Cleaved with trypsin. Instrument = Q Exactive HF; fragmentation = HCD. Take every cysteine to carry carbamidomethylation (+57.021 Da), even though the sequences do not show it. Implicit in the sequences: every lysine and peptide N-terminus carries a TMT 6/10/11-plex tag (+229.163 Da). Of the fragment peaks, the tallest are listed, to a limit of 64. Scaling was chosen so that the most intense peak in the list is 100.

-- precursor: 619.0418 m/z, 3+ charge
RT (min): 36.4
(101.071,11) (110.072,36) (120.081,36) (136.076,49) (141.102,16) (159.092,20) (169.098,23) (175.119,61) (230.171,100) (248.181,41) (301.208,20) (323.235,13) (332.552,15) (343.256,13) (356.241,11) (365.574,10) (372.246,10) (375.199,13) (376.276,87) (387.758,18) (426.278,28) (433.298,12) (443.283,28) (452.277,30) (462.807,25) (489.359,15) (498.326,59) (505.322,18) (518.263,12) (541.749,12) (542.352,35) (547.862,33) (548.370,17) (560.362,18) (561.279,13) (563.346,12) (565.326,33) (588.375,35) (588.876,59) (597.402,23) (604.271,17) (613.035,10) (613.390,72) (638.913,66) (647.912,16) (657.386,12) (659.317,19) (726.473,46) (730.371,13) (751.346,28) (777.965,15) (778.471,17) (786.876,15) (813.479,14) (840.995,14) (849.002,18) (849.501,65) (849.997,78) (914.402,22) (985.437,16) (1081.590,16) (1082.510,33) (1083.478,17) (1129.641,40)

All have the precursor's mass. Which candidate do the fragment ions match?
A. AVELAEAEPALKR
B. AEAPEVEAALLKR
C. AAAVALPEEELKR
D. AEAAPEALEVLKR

C.

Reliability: firm
Ions assigned: 230.171 -> cleaved tag; 613.390 -> b5; 175.119 -> y1; 726.473 -> b6; 1129.641 -> y7; 542.352 -> b4; 565.326 -> y7^2; 452.277 -> y5^2; 443.283 -> b3; 301.208 -> b1; 387.758 -> y4^2; 778.471 -> y12^2 13C; 777.965 -> y12^2; 840.995 -> b12^2; 323.235 -> y3^2; 657.386 -> y9^2; 372.246 -> b2; 613.035 -> prec-18^3